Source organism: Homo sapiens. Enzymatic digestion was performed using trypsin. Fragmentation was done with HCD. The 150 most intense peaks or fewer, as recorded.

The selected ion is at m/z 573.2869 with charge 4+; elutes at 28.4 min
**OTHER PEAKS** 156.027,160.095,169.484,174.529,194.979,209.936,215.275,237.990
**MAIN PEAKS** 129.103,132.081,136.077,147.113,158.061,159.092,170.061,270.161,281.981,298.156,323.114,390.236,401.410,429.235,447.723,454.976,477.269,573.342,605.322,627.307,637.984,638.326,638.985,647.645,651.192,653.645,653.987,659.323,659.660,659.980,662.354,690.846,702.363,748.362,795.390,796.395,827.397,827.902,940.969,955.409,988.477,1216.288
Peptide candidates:
1. WKPPQGTDSIKM(ox)ENGQSTAAK, 90%
Mass error: +5.5 ppm; Observed mass: 2289.118 Da; Order not shown by the fragments: W1-K2, P3-Q5, G6-T7, S9-N14, T18-A20
Fragment ions: 147.113 (y1+); 390.236 (y4+); 477.269 (y5+); 605.322 (y6+); 662.354 (y7+); 690.846 (y13++); 748.362 (y14++); 827.397 (y16++); 988.477 (y19++); 659.323 (y19+++); 129.103 (y1-H2O+); 795.390 (y16-CH4SO++); 298.156 (b2-NH3+); 159.092 (immonium W); 160.095 (immonium W M+1); 827.902 (y16++ M+1)